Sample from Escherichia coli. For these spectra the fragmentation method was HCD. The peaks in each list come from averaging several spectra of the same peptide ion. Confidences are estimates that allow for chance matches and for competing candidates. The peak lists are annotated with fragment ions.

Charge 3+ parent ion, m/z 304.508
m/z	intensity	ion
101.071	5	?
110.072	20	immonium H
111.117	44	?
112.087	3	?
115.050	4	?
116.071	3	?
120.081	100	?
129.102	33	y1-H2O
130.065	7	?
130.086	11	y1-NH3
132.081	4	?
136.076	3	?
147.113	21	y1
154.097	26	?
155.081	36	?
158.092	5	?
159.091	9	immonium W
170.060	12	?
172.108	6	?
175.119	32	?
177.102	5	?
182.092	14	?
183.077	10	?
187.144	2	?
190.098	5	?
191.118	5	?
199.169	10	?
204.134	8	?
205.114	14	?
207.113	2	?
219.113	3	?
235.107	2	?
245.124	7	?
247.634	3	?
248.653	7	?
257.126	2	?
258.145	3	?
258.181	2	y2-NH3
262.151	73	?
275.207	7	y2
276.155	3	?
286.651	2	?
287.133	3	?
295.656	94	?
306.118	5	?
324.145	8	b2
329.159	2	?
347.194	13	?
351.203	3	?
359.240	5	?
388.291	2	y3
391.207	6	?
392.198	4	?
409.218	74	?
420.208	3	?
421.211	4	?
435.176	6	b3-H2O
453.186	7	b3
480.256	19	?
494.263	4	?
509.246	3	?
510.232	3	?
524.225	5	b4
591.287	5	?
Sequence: HWEAIKK
Confidence: good
Modifications: none | Chemical formula: C43H66N12O10 | Calculated monoisotopic mass: 910.5025 Da | Explained intensity: 15% | Bond coverage: 5 of 6 | Protein match: Ribonuclease E (rne, P21513) | Protein's organism: Escherichia coli | Order not fixed by the main ion series: H1-W2